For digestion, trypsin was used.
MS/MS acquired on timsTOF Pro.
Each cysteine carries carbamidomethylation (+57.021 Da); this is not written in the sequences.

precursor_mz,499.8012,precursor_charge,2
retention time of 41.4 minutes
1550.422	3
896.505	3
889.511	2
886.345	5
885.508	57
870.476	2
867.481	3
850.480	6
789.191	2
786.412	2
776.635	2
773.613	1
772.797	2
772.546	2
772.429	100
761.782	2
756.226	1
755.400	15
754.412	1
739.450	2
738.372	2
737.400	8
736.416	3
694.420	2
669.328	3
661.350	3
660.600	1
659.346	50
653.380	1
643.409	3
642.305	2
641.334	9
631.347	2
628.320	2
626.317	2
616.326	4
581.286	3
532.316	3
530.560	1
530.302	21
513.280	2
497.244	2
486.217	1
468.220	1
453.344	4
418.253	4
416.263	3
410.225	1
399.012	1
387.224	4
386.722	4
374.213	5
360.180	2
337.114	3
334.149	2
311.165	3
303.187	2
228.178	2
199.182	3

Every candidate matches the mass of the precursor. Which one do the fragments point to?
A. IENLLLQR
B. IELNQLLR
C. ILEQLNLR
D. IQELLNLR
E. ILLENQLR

Option E. Tally of matched b and y ions: 2 for A, 1 for B, 3 for C, 1 for D and 6 for E.

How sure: 99%
Peak annotations: 199.182 is a2, 386.722 is y6 2+, 416.263 is y3, 513.280 is y4-NH3, 530.302 is y4, 641.334 is y5-H2O, 659.346 is y5, 754.412 is y6-H2O, 755.400 is y6-NH3, 772.429 is y6, 885.508 is y7